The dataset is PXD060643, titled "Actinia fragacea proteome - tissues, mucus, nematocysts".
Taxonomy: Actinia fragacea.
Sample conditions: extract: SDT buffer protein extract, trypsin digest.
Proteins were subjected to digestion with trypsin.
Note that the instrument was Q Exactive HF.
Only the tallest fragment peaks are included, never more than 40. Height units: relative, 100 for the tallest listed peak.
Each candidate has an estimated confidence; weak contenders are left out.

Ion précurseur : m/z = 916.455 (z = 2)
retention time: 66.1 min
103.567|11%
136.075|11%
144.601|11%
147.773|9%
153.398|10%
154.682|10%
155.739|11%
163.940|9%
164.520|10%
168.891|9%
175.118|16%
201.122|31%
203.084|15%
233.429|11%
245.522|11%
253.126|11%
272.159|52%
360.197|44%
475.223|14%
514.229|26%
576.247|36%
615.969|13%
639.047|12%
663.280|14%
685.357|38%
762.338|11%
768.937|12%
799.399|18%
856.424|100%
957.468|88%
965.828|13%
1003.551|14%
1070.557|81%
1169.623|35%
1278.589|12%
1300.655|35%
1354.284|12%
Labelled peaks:
| m/z | ion |
|---|---|
| 175.118 | y1 |
| 360.197 | y3 |
| 475.223 | y4 |
| 685.357 | y6 |
| 799.399 | y7 |
| 856.424 | y8 |
| 957.468 | y9 |
| 1070.557 | y10 |
| 1169.623 | y11 |
| 1300.655 | y12 |
| 201.122 | b2 |
| 272.159 | b3 |
| 663.280 | b6 |
| 762.338 | b7 |
| 514.229 | b5-18 |
| 203.084 | int AM |
Putative peptide: SLAMEMVLTGNPIDANR (prob. 99%)
Elemental formula: C76H130N22O26S2
Share of listed intensity explained: 71%
Bonds covered: 12 of 16
Source protein: Enoyl-CoA hydratase, mitochondrial (LOC116298439, A0A6P8IBE5)
Order taken from the database: S1-L2, M4-E5, P12-I13, A15-N16